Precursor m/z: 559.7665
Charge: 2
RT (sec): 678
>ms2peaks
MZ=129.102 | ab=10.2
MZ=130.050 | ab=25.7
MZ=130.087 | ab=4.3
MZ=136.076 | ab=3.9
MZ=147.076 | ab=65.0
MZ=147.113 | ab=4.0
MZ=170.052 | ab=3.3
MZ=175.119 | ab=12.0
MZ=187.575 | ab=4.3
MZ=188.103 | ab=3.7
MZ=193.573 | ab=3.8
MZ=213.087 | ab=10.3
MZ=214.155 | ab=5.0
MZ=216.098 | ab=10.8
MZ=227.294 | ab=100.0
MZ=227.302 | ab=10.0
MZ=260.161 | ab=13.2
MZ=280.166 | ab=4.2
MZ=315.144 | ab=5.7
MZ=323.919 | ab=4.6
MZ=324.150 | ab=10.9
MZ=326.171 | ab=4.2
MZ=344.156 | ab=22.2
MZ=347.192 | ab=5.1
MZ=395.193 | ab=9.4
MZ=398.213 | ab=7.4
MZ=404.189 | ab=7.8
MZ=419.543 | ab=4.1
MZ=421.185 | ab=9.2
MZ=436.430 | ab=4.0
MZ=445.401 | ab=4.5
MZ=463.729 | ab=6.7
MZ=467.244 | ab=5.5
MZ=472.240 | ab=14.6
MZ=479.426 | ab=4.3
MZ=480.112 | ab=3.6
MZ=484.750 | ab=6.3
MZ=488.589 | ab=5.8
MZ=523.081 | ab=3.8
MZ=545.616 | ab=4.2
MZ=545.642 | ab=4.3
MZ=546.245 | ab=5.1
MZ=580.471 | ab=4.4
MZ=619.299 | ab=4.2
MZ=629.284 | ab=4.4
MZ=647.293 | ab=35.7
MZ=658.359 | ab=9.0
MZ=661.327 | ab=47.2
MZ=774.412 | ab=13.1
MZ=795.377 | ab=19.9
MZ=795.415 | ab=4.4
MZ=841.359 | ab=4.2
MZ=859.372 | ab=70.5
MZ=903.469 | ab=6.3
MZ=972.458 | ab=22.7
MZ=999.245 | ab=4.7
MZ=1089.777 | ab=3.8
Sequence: RNM(ox)QTPDIQ
How sure: high, 98%
Monoisotopic mass: 1117.5186 Da
Error: -0.1 ppm
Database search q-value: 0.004
From protein: Epsilon-sarcoglycan (SGCE, O43556)
Organism: Homo sapiens
Observed mass: 1117.518 Da
Peptide ends: one end was not made by the enzyme
Residues whose order the peaks leave open: R1-Q4, P6-D7
Labelled peaks: 859.372 b7; 147.076 y1; 647.293 b5; 130.050 y1-NH3; 972.458 b8; 795.377 b7-CH4SO; 472.240 y4; 260.161 y2; 324.150 b5 2+; 213.087 internal PD; 421.185 b7-H2O 2+; 315.144 b5-H2O 2+; 546.245 b4; 629.284 b5-H2O; 841.359 b7-H2O; 619.299 a5; 326.171 internal PDI

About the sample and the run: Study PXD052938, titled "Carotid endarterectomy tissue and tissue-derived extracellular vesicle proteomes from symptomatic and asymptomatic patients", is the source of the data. Source species: Homo sapiens. Peptides were produced with trypsin as the protease. Mass spectrometer Orbitrap Exploris 480, fragmentation HCD.